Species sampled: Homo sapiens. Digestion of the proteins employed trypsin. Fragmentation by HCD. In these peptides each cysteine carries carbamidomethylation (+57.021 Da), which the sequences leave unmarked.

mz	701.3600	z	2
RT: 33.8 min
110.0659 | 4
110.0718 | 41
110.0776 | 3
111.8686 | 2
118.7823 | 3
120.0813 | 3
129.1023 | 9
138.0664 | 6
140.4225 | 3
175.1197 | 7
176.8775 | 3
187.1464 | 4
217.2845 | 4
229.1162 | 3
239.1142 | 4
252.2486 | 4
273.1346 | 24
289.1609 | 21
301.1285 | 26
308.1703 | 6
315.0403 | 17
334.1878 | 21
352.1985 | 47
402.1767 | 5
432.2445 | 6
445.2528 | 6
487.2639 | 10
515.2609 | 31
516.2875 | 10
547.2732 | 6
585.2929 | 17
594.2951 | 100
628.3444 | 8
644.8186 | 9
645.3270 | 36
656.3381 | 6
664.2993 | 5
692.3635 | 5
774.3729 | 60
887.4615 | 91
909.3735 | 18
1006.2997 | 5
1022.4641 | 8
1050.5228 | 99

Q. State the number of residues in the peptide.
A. 12 residues in total.

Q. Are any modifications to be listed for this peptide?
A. None.

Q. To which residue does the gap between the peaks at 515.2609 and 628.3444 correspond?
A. gap=113.0835; residue=leucine or isoleucine (L/I); residue mass=113.0841

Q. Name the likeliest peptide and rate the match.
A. LTHYIEEANVGR
Match probability: 99%
Alternative assignments: none in contention

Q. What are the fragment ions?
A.
imm H 110.0718
y1 175.1197
a2 187.1464
internal-TH 239.1142
internal-HY-CO 273.1346
internal-HY 301.1285
b3-H2O 334.1878
b3 352.1985
internal-THY 402.1767
y4 445.2528
a4 487.2639
b4 515.2609
y5 516.2875
y10-H2O²⁺ 585.2929
y10²⁺ 594.2951
b5 628.3444
y11²⁺ 644.8186
y6 645.3270
p-H2O²⁺ 692.3635
y7 774.3729
y8 887.4615
y9 1050.5228